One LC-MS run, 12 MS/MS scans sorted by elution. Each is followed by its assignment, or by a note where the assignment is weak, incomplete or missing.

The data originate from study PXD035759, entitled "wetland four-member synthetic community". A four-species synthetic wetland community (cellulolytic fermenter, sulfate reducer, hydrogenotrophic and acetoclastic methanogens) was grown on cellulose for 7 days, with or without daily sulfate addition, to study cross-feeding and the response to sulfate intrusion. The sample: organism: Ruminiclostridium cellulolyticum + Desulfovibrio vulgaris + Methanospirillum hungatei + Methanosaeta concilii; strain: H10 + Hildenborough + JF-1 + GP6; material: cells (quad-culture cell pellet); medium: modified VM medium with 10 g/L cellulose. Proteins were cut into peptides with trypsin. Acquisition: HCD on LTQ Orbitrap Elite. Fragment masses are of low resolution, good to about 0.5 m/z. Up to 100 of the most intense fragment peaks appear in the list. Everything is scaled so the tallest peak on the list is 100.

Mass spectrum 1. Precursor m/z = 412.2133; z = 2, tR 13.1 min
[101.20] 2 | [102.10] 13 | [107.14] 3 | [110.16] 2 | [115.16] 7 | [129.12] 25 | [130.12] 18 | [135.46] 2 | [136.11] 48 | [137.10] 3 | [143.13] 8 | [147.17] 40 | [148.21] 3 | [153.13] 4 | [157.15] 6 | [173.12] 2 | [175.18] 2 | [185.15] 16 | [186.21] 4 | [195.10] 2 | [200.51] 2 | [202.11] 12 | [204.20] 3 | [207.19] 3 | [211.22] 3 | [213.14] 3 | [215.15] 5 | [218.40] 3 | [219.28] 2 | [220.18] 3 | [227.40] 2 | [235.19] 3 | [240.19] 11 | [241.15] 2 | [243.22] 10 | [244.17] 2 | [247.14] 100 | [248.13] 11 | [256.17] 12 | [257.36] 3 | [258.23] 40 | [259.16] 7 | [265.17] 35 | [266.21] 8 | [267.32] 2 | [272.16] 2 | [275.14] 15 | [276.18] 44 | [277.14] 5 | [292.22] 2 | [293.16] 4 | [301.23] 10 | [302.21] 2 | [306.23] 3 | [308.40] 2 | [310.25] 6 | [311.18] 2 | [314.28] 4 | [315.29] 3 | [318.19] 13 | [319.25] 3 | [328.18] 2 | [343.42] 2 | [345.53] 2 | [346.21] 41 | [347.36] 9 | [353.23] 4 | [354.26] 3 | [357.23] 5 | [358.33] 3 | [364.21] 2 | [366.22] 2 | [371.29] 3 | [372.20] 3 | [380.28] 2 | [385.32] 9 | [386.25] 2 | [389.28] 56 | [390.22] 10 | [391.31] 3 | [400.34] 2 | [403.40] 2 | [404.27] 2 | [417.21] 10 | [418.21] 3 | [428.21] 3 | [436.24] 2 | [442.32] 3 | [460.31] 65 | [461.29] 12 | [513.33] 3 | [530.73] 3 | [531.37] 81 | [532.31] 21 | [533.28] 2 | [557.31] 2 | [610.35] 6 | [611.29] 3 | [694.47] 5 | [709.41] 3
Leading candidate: EYAALEK
Probability: 95%
Alternatives: -
Modifications: none
Theoretical neutral mass: 822.4123 Da
Mass error: -0.3 ppm
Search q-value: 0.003
Stretches of unproven order: none
Labelled peaks: y1 (147.17) | y2 (276.18) | y3 (389.28) | y4 (460.31) | y5 (531.37) | y6 (694.47) | b2 (293.16) | b3 (364.21) | y1-H2O (129.12) | y2-H2O (258.23) | y3-H2O (371.29) | y3-NH3 (372.20) | y4-H2O (442.32) | y5-H2O (513.33) | b2-H2O (275.14) | b3-H2O (346.21) | b4-H2O (417.21) | a1 (102.10) | a2 (265.17) | Imm-Y (136.11) | y3 M+1 (390.22) | b4-H2O M+1 (418.21) | y4 M+1 (461.29) | y5 M+1 (532.31)

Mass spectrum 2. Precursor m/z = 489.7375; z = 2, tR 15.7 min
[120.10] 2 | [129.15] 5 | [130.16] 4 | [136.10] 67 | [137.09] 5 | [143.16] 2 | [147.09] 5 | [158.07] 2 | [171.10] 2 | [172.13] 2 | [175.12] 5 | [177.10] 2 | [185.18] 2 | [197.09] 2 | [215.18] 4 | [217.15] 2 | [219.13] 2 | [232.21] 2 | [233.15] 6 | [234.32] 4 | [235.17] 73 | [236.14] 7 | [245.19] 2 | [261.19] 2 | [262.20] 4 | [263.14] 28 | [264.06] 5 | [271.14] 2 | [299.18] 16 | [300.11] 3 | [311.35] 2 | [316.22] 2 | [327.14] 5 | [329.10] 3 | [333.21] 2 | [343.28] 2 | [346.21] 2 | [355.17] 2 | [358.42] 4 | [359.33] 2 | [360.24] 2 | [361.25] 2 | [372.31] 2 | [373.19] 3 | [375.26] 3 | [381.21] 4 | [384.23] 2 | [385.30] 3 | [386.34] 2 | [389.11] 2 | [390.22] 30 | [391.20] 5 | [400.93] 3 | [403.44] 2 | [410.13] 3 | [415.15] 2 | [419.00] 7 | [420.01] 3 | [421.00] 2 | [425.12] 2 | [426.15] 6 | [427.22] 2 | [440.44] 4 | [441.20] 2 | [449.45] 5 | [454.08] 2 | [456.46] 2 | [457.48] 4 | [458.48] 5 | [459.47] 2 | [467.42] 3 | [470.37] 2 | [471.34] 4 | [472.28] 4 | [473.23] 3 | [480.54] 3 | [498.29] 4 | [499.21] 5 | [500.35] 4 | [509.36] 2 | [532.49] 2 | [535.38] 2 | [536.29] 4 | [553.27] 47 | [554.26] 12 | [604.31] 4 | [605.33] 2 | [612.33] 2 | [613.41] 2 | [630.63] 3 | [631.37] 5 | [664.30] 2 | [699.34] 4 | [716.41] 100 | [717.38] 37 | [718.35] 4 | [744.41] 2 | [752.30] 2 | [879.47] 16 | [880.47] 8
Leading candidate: VYYYGTGR
Probability: 98%
Alternatives: -
Modifications: none
Theoretical neutral mass: 977.4607 Da
Mass error: -0.2 ppm
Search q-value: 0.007
Stretches of unproven order: none
Labelled peaks: y1 (175.12) | y2 (232.21) | y3 (333.21) | y4 (390.22) | y5 (553.27) | y6 (716.41) | y7 (879.47) | b2 (263.14) | b3 (426.15) | y4-NH3 (373.19) | y5-NH3 (536.29) | y6-NH3 (699.34) | a2 (235.17) | Imm-Y (136.10) | y4 M+1 (391.20) | y5 M+1 (554.26) | y6 M+1 (717.38) | y7 M+1 (880.47)

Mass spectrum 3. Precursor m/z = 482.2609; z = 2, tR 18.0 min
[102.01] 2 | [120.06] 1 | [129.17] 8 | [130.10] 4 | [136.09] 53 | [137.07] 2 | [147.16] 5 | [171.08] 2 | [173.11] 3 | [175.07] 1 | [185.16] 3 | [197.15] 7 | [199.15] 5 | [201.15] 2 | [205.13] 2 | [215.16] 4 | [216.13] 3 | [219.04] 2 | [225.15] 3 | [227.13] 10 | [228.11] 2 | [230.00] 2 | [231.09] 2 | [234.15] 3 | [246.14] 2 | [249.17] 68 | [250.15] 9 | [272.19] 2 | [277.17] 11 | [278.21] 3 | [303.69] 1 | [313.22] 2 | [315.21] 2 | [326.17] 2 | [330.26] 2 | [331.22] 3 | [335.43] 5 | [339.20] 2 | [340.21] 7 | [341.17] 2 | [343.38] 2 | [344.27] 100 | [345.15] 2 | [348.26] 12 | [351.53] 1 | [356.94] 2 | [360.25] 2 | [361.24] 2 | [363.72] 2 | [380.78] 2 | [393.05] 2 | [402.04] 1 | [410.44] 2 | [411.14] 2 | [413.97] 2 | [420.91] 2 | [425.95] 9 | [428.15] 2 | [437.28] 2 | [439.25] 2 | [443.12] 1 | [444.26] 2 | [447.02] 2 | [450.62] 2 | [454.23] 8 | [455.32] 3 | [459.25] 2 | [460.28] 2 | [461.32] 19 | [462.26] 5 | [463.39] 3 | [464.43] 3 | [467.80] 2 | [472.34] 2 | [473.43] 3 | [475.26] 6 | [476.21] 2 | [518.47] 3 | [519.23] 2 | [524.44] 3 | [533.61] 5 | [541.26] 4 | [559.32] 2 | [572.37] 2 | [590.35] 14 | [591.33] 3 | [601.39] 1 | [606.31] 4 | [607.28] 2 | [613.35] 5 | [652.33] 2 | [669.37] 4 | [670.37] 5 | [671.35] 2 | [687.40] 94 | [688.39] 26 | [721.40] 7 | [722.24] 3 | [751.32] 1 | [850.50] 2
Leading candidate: LYPEINSK
Probability: 99%
Alternatives: -
Modifications: none
Theoretical neutral mass: 962.5073 Da
Mass error: -0.1 ppm
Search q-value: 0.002
Stretches of unproven order: none
Labelled peaks: y1 (147.16) | y2 (234.15) | y3 (348.26) | y4 (461.32) | y5 (590.35) | y6 (687.40) | y6 2+ (344.27) | y7 (850.50) | y7 2+ (425.95) | b2 (277.17) | y1-H2O (129.17) | y3-H2O (330.26) | y3-NH3 (331.22) | y4-NH3 (444.26) | y5-H2O (572.37) | y6-H2O (669.37) | y6-NH3 (670.37) | a2 (249.17) | a4 (475.26) | Imm-Y (136.09) | y4 M+1 (462.26) | y5 M+1 (591.33) | y6-NH3 M+1 (671.35) | y6 M+1 (688.39)

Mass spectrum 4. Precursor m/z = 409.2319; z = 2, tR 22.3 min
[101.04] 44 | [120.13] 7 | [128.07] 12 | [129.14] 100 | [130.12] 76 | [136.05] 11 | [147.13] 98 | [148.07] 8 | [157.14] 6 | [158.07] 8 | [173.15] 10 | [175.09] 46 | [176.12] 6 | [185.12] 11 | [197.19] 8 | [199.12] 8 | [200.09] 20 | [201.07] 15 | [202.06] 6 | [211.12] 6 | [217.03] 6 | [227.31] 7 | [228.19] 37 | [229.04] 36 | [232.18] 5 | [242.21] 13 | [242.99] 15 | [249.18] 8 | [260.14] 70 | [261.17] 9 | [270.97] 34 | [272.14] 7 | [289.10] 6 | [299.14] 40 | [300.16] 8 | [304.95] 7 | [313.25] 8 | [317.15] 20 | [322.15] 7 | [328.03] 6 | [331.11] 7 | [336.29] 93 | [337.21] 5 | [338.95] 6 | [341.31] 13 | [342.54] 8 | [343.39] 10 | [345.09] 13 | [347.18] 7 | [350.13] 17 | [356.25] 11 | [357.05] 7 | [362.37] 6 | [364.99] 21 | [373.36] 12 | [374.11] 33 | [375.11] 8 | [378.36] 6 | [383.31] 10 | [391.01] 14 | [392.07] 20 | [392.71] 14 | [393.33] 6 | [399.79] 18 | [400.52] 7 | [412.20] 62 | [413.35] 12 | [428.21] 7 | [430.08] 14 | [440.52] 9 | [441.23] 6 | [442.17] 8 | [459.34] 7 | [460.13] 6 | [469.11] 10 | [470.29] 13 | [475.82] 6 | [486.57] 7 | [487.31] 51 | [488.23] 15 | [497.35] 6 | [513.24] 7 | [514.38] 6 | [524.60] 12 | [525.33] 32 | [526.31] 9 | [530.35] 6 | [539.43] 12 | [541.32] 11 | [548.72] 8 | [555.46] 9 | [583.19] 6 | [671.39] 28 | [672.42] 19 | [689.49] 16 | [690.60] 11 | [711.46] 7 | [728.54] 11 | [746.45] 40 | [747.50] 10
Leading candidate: unassigned

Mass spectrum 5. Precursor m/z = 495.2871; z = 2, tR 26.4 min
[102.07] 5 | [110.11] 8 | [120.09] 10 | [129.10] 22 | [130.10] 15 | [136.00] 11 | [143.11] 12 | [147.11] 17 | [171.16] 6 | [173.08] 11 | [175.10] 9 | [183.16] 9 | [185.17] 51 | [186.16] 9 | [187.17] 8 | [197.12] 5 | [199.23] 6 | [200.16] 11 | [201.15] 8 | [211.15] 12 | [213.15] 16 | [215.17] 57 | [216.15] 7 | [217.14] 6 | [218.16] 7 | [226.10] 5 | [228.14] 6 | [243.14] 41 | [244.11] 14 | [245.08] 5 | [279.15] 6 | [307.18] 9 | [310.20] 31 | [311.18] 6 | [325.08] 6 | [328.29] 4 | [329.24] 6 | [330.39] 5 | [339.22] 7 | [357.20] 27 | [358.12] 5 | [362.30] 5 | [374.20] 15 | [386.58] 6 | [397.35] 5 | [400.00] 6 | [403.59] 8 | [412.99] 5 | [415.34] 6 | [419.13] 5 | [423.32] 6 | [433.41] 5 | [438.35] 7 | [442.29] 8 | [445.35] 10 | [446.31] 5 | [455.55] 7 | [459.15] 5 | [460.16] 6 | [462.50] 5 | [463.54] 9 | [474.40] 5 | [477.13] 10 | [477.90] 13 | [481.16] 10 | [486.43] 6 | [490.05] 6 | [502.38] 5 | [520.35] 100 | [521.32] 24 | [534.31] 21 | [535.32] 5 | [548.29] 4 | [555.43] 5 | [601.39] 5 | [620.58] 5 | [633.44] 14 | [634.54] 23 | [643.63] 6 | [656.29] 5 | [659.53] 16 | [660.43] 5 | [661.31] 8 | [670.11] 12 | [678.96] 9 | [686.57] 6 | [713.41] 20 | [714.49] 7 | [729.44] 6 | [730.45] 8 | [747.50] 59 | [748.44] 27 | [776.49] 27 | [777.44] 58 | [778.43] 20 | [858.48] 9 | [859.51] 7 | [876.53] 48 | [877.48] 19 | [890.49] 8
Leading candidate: IENIPIYK
Probability: 99%
Alternatives: -
Modifications: none
Theoretical neutral mass: 988.5593 Da
Mass error: +0.3 ppm
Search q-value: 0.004
Stretches of unproven order: none
Labelled peaks: y1 (147.11) | y2 (310.20) | y3 (423.32) | y4 (520.35) | y5 (633.44) | y6 (747.50) | y7 (876.53) | b2 (243.14) | b3 (357.20) | y1-H2O (129.10) | y4-H2O (502.38) | y6-H2O (729.44) | y6-NH3 (730.45) | y7-H2O (858.48) | b3-H2O (339.22) | a2 (215.17) | a3 (329.24) | a4 (442.29) | Imm-Y (136.00) | b3 M+1 (358.12) | y4 M+1 (521.32) | y6 M+1 (748.44) | y7 M+1 (877.48)

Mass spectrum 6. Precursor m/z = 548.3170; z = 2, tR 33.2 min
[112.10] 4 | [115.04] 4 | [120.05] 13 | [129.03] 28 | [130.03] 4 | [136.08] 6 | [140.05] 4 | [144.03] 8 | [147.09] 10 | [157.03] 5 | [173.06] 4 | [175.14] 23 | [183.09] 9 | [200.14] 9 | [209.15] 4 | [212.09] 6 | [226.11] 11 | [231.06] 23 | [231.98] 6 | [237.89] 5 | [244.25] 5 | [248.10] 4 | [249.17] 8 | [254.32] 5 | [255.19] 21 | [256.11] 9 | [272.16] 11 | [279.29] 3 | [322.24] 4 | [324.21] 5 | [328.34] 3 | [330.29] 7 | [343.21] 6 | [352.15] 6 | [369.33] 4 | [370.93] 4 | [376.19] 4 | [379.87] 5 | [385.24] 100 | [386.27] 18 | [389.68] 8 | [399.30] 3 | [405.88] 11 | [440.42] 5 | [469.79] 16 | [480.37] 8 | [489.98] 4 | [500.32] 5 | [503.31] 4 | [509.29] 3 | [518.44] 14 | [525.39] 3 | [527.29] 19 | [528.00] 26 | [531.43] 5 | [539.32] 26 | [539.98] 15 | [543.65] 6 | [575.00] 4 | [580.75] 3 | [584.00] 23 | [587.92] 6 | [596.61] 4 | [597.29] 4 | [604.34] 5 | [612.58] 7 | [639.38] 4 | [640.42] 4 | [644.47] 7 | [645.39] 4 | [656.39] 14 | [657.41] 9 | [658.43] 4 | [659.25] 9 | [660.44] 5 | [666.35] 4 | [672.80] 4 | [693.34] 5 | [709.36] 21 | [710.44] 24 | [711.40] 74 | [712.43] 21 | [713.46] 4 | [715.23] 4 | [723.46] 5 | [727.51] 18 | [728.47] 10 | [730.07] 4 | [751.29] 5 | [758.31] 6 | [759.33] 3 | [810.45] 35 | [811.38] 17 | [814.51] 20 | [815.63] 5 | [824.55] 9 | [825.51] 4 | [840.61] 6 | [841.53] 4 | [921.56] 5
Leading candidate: RVEVITHNK
Probability: 50%
Alternatives: -
Labelled peaks: y1 (147.09) | y6 (711.40) | b3 (385.24) | b5 (597.29) | a1 or y1-H2O (129.03) | prec-H2O 2+ (539.32) | b3 M+1 (386.27) | y6 M+1 (712.43)

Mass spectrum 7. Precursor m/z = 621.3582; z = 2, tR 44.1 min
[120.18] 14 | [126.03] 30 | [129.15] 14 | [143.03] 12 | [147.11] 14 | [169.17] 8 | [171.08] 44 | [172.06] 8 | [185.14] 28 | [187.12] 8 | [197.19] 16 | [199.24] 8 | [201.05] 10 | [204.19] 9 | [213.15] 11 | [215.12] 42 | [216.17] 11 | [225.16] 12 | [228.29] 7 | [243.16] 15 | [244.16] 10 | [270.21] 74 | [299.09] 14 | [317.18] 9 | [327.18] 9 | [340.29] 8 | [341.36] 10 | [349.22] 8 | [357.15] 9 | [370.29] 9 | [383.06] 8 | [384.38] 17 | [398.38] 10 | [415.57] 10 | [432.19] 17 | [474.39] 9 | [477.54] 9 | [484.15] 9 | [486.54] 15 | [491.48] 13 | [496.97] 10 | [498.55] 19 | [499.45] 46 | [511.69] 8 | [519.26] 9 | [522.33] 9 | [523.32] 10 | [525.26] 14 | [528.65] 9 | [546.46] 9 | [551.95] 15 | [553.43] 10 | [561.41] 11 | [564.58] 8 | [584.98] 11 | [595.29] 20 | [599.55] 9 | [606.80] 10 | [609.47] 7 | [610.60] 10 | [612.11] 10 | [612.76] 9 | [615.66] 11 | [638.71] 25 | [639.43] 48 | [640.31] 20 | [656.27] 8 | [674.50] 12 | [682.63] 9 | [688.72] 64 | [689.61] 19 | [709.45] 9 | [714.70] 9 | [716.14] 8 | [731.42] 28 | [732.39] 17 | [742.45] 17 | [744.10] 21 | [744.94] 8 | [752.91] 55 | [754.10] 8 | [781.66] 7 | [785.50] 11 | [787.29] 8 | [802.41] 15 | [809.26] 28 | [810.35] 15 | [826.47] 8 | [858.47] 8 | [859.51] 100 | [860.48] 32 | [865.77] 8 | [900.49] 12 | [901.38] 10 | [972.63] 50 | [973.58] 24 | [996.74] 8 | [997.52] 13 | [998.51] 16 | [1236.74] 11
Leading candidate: LVNALQDLEVK
Probability: 75%
Alternatives: -
Labelled peaks: y1 (147.11) | y6 (731.42) | b2 (213.15) | b3 (327.18) | b4 (398.38) | b6 (639.43) | b9 (996.74) | y1-H2O (129.15) | y2-H2O (228.29) | y7-H2O (826.47) | a2 (185.14) | a3 (299.09) | a4 (370.29) | b6 M+1 (640.31) | y6 M+1 (732.39)

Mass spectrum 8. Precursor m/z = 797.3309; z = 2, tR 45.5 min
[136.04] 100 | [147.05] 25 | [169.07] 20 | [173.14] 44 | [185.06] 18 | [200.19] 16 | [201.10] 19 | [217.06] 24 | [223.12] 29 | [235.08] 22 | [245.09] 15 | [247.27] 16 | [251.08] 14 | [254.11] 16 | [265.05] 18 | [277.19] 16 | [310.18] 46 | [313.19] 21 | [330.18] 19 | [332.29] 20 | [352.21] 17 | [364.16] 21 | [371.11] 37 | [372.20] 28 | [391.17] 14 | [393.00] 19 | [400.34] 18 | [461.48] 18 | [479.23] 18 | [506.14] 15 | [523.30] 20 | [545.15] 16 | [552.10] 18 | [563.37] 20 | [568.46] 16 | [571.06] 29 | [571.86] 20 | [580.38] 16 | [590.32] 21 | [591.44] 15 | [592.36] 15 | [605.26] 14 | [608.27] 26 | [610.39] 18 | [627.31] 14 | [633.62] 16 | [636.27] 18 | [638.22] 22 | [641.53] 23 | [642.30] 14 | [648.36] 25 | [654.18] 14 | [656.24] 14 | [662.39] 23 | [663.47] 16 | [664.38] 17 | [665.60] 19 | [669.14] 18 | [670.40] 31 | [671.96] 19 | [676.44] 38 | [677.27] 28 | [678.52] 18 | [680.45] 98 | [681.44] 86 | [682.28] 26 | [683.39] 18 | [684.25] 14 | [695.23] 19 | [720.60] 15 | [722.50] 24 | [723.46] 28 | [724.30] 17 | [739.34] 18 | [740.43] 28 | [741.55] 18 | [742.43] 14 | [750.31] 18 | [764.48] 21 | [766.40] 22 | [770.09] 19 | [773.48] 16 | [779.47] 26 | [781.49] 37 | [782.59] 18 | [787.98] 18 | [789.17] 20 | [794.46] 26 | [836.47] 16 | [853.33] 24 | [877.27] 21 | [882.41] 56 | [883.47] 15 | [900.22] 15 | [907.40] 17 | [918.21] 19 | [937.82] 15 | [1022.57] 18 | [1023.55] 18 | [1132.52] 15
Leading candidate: no reliable match

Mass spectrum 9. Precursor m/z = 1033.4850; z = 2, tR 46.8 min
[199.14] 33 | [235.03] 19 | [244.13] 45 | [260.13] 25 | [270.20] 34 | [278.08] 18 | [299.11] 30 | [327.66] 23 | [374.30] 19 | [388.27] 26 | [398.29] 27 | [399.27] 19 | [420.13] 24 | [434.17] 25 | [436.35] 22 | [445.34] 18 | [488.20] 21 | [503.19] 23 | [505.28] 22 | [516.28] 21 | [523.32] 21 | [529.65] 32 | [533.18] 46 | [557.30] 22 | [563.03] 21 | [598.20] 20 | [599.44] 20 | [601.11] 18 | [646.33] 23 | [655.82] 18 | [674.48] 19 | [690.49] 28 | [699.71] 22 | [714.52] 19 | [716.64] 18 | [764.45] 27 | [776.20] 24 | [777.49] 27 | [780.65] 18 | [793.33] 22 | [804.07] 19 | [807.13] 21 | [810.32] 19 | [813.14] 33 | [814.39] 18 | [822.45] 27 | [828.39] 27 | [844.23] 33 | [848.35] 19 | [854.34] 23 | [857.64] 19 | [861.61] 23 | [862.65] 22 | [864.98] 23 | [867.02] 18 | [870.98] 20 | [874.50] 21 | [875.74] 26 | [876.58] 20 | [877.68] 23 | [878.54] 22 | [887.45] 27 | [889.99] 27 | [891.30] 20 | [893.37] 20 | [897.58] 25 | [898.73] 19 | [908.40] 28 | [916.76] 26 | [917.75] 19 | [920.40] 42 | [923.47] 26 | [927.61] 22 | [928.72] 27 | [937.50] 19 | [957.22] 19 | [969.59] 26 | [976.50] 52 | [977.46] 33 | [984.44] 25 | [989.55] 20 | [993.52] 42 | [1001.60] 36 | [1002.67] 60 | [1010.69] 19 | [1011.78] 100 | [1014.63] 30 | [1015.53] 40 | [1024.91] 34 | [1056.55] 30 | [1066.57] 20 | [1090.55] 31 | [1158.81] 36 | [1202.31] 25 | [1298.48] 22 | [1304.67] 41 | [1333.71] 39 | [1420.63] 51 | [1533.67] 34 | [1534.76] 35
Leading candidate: unknown

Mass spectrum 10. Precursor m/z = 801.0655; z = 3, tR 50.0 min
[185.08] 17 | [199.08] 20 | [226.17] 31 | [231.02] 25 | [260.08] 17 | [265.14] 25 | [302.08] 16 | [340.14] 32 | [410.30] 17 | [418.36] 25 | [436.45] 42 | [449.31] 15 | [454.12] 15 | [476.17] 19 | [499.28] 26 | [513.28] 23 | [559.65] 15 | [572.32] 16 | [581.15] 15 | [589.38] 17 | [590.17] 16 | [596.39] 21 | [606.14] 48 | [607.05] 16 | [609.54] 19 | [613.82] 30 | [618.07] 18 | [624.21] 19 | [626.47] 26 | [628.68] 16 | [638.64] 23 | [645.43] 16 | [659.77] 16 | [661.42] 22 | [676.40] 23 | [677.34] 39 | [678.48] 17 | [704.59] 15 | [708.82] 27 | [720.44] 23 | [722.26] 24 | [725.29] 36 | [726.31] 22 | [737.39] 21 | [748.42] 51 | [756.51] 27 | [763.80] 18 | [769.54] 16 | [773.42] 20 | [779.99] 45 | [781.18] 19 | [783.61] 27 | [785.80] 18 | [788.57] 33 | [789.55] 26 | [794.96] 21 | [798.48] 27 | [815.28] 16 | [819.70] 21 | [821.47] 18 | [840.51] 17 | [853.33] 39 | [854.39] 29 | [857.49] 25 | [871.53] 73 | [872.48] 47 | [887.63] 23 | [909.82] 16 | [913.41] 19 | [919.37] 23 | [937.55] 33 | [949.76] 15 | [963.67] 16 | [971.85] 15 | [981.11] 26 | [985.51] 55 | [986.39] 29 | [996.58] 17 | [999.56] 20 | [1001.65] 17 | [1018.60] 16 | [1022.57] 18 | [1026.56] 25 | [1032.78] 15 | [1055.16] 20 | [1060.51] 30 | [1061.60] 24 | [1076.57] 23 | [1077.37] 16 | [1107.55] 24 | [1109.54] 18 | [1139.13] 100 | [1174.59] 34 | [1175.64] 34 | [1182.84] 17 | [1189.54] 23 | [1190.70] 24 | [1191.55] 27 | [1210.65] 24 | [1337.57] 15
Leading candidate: none found

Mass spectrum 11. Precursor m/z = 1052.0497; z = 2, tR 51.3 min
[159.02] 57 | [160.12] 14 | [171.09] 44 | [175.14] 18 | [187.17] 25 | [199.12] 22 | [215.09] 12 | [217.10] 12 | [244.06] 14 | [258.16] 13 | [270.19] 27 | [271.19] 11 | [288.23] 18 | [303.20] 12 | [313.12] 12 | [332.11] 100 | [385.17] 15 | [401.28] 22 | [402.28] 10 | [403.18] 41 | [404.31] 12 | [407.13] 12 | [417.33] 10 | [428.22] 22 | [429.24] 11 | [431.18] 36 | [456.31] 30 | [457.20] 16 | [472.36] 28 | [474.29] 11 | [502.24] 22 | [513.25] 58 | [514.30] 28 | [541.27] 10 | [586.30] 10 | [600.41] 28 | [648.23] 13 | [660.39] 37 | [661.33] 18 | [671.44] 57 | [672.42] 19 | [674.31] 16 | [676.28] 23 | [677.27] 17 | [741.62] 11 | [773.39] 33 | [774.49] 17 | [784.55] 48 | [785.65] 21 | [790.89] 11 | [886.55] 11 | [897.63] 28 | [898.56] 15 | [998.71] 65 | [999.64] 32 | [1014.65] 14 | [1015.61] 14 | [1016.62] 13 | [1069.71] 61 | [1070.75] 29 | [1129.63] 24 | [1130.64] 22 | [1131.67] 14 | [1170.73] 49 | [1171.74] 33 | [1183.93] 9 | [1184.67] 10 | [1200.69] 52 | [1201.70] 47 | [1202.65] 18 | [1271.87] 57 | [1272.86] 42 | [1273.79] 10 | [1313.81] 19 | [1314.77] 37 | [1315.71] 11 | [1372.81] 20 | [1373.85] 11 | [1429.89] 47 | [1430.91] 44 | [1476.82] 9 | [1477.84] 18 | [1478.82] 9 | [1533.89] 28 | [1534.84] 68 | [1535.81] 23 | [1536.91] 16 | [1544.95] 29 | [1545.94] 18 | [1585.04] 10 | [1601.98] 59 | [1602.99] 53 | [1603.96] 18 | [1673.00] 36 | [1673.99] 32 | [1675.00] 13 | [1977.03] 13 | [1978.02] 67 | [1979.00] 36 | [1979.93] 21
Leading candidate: TNDVAGDGTTTATLLAQAIIR via the M+1 peak
Probability: 90%
Alternatives: -
Modifications: none
Theoretical neutral mass: 2101.1015 Da
Stretches of unproven order: T1-D3
Labelled peaks: y1 (175.14) | y2 (288.23) | y3 (401.28) | y4 (472.36) | y5 (600.41) | y6 (671.44) | y7 (784.55) | y8 (897.63) | y9 (998.71) | y10 (1069.71) | y11 (1170.73) | y12 (1271.87) | y13 (1372.81) | y14 (1429.89) | y15 (1544.95) | y15 2+ (773.39) | y16 (1601.98) | y17 (1673.00) | y18 2+ (886.55) | y2-H2O (270.19) | b2-NH3 (199.12) | b3-H2O (313.12) | b6-NH3 (541.27) | a3 (303.20) | y6 M+1 (672.42) | y7 M+1 (785.65) | y8 M+1 (898.56) | y9 M+1 (999.64) | y10 M+1 (1070.75) | y11 M+1 (1171.74) | y12 M+1 (1272.86) | y13 M+1 (1373.85) | y14 M+1 (1430.91) | y15 M+1 (1545.94) | y16 M+1 (1602.99) | y17 M+1 (1673.99)

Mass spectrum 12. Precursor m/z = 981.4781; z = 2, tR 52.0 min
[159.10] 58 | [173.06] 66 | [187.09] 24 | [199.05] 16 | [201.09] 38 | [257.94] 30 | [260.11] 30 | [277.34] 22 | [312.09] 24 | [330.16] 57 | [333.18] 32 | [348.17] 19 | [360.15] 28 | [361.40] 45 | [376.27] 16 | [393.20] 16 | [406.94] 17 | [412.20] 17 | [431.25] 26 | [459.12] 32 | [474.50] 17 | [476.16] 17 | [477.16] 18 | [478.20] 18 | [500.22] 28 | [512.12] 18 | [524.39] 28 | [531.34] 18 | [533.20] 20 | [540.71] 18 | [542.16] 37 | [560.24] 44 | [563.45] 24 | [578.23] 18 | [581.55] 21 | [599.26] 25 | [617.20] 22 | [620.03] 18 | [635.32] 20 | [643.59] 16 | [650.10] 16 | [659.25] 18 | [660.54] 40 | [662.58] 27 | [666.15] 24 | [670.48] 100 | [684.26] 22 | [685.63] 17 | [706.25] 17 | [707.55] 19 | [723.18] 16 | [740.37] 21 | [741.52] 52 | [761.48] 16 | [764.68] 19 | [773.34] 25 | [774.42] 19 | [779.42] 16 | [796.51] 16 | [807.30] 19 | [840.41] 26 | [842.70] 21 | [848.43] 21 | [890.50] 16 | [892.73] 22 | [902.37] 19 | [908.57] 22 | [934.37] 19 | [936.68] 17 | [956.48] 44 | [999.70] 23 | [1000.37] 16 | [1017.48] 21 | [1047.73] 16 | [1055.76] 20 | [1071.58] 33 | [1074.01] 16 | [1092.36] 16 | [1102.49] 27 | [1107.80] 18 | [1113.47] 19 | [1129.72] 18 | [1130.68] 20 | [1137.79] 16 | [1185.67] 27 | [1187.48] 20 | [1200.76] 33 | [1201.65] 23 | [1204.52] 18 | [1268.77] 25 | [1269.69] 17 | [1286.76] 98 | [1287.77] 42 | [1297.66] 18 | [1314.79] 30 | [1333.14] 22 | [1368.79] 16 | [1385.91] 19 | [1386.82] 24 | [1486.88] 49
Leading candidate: no reliable match